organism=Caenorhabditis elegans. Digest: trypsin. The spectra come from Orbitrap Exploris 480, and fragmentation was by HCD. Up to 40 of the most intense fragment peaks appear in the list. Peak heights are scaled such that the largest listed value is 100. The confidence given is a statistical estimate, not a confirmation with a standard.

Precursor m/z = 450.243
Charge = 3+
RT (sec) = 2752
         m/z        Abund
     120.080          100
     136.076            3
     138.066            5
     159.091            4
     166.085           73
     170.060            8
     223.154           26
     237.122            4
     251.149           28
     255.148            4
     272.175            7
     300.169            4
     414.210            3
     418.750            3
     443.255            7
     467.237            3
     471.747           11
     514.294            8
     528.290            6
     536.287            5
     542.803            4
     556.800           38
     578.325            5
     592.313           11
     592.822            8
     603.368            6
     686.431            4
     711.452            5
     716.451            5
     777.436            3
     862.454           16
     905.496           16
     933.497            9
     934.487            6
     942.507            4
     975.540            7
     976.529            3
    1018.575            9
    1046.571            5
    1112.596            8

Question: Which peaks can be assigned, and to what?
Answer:
imm. F 120.08
imm. Y 136.08
y1 166.09
a2 223.15
y2 237.12
b2 251.15
b3 414.21
int. YFR 467.24
b8++ 471.75
b9++ 528.29
b10++ 556.80
b11++ 592.31
b10 1112.60

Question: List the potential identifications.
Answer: HLYFRPAGIGAF, probability 0.99

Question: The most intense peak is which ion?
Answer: The annotation at m/z 120.080 is imm. F, which stands for the immonium ion of phenylalanine.